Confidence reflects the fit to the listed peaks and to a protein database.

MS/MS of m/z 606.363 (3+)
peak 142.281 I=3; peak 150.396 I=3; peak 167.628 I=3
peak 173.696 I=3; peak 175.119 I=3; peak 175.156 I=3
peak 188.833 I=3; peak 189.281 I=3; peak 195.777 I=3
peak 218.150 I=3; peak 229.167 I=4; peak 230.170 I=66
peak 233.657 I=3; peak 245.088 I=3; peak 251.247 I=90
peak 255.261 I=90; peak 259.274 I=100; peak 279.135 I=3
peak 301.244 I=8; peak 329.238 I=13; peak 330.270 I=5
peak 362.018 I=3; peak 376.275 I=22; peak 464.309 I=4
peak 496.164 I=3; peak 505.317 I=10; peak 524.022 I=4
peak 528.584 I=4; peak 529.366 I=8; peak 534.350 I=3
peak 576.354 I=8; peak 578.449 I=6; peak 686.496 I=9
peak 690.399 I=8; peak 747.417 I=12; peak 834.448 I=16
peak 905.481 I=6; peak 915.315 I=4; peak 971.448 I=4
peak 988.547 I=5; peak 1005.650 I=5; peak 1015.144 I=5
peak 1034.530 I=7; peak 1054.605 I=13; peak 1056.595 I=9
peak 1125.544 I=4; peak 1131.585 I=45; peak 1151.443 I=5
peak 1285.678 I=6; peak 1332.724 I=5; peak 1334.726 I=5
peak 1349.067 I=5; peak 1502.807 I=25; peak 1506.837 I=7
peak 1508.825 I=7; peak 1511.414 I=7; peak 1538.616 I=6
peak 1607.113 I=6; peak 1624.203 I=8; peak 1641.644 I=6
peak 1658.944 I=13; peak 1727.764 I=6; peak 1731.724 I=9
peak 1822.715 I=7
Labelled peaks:
y(1) 376.275
y(2) 505.317
y(3) 576.354
y(4) 690.399
y(5) 747.417
y(6) 834.448
y(7) 905.481
y(8) 1034.530
y(9) 1131.585
b(1) 329.238
b(2) 686.496
a(1) 301.244
cleaved tag 230.170
Assignment: [TMT6plex]-VK[TMT6plex]PEASGNAEK[TMT6plex]
Estimated confidence: 99%
Modifications: a TMT 6/10/11-plex tag on the N-terminus, a TMT 6/10/11-plex tag on K2 and a TMT 6/10/11-plex tag on K11; Bonds covered: 10 of 10; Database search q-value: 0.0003; Measured neutral mass: 1816.067 Da; Order not shown by the fragments: none

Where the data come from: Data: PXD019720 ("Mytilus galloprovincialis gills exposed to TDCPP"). Sample: Mytilus galloprovincialis. Conditions of this sample: run type: fraction series; material: gills; mixed conditions: control, solvent control (acetone) and TDCPP 10 µg/L at 7 and 28 days; extract: high pH reversed-phase peptide fraction; fraction: fraction 5. Proteins were digested with trypsin. What were the spectra measured on? LTQ Orbitrap Elite.